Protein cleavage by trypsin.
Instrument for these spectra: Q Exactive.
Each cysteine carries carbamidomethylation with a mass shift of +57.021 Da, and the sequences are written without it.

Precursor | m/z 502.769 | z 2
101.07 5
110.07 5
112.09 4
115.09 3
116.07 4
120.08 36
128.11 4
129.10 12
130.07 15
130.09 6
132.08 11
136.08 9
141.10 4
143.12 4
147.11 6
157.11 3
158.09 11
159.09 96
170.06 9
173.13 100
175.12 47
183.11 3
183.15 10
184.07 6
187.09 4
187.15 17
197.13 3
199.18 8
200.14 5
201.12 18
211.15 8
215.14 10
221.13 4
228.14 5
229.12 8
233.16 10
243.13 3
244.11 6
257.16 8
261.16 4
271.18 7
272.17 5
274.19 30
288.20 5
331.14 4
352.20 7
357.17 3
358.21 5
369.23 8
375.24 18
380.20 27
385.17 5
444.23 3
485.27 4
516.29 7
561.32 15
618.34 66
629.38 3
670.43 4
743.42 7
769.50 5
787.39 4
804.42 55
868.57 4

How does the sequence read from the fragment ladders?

Precursor neutral mass is 1003.523 Da (m/z 502.769, charge state 2+).

We read the y series from the C-terminus, starting from water plus a proton (19.018):
y1 175.12: +156.10 = R
y2 288.20: +113.08 = L/I
y3 375.24: +87.04 = S
y4 561.32: +186.08 = W
y5 618.34: +57.02 = G
y6 804.42: +186.08 = W
From the last y ion to the intact peptide (MH+): 200.11 = a mass that would fit L/I + S, or T + V

b fragments, read from the N-terminus, starting with one proton (1.007):
b2 201.12: +200.11 = a mass that would fit L/I + S, or T + V
b4 444.23: +243.11 = a mass that would fit D + K, or G + W

The steps fix <gap 200.11>WGWSLR, where a mass stands for residues that they leave open. I and L are not distinguished.

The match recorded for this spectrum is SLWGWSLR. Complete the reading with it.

SL weighs 200.116, for the gap of 200.11.
Peptide mass: 1003.524 Da (calculated).

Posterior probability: 99%
Assignments:
m/z 173.13: a2
m/z 159.09: imm W
m/z 618.34: y5
m/z 804.42: y6
m/z 175.12: y1
m/z 201.12: b2
m/z 375.24: y3
m/z 561.32: y4
m/z 158.09: y1-NH3
m/z 271.18: y2-NH3
m/z 244.11: int(WG)
m/z 288.20: y2
m/z 358.21: y3-NH3
m/z 112.09: imm R-NH3
m/z 331.14: int(GWS)
m/z 787.39: y6-NH3
m/z 183.11: b2-H2O
m/z 444.23: b4
m/z 157.11: y1-H2O